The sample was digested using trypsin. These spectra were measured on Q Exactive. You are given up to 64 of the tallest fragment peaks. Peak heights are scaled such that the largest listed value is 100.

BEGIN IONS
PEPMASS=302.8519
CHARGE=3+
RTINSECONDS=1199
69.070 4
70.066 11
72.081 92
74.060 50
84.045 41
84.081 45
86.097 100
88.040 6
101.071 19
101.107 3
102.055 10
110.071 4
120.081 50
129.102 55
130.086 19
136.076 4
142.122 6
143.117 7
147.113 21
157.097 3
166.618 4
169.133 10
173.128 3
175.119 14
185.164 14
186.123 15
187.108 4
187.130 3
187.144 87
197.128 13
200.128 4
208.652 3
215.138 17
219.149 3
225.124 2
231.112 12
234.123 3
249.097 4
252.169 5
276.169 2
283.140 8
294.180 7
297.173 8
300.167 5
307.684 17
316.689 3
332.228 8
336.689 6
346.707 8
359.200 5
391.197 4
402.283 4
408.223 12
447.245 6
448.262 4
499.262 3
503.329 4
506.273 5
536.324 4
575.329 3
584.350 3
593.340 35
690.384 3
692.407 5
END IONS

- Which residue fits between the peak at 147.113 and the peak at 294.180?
  Measured gap 147.067 versus residue mass 147.068: a match to phenylalanine (F).

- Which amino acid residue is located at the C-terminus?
  K = lysine.

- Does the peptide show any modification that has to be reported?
  No reportable modification.

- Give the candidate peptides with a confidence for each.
  TLVGKNFK (0.99)

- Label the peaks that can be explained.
  y1+ = 147.11, y1++ = 74.06, y2+ = 294.18, y3+ = 408.22, y5+ = 593.34, y5++ = 297.17, y6+ = 692.41, y6++ = 346.71, b2+ = 215.14, y1-H2O+ = 129.10, y1-NH3+ = 130.09, y2-H2O+ = 276.17, y3-NH3+ = 391.20, b2-H2O+ = 197.13, a2+ = 187.14, int(VG) = 157.10, int(GK) = 186.12, int(GKN) = 300.17, immonium V = 72.08, immonium K-NH3 = 84.08, immonium L/I = 86.10, immonium K = 101.11, immonium F = 120.08

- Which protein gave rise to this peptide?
  Protein disulfide-isomerase (MEDL_49254, A0A8S3TYR7), residues 367 to 374.

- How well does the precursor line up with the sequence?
  +0.5 ppm, based on a calculated m/z of 302.8518.

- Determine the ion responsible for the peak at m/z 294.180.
  For m/z 294.180, the assignment is y2+: the last 2 residues (FK), charge 1+.